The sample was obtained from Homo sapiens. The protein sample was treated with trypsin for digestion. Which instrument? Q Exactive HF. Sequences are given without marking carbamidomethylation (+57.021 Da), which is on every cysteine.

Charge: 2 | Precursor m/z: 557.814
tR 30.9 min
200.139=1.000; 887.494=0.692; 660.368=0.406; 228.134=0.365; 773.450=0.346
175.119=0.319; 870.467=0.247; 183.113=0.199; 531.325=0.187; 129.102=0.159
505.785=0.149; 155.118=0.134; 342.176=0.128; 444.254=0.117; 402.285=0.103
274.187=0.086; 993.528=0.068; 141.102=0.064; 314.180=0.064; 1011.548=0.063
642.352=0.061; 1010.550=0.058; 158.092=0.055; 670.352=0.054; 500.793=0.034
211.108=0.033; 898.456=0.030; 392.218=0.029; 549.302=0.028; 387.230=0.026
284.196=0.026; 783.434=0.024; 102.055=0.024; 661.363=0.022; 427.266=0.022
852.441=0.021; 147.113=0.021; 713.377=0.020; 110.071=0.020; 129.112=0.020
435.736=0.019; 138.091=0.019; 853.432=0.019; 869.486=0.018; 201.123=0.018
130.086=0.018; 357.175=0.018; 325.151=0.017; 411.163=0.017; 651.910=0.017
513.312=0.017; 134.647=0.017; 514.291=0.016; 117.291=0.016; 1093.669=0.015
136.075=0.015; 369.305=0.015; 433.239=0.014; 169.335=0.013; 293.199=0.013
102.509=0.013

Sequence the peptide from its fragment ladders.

Precursor m/z = 557.814, charge = 2+, neutral mass = 1113.613 Da.

The y series is read from the C-terminus and starts from water plus a proton (19.018):
y1 175.119: +156.101 = R
y2 274.187: +99.068 = V
y3 402.285: +128.098 = K
y4 531.325: +129.040 = E
y5 660.368: +129.043 = E
y6 773.450: +113.082 = L/I
y7 887.494: +114.044 = N
The last y ion falls 227.13 short of MH+, which corresponds to a gap consistent with A + R, or L/I + N, or Q + V

b series | from N-terminus | start H+ (1.007):
b2 228.134: +227.127 = a gap consistent with A + R, or L/I + N, or Q + V
b3 342.176: +114.042 = N

Result: (227.127 Da)NLEEKVR, incomplete where a mass is shown. Read L as L or I.

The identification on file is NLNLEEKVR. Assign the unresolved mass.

227.127 Da is NL, whose residues add up to 227.127.
The whole peptide comes to 1113.614 Da, against 1113.613 measured.

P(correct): 0.99
Annotation: a2 200.139, y7 887.494, y5 660.368, b2 228.134, y6 773.450, y1 175.119, y7-NH3 870.467, y4 531.325, b3 342.176, y7(2+) 444.254, y3 402.285, y2 274.187, a3 314.180, y5-H2O 642.352, y1-NH3 158.092, y8(2+) 500.793, b2-NH3 211.108, parent-NH3(2+) 549.302, y6(2+) 387.230, imm. E 102.055, imm. R 129.112, y7-NH3(2+) 435.736, y7-H2O 869.486, int(NLE) 357.175, b3-NH3 325.151, y4-H2O 513.312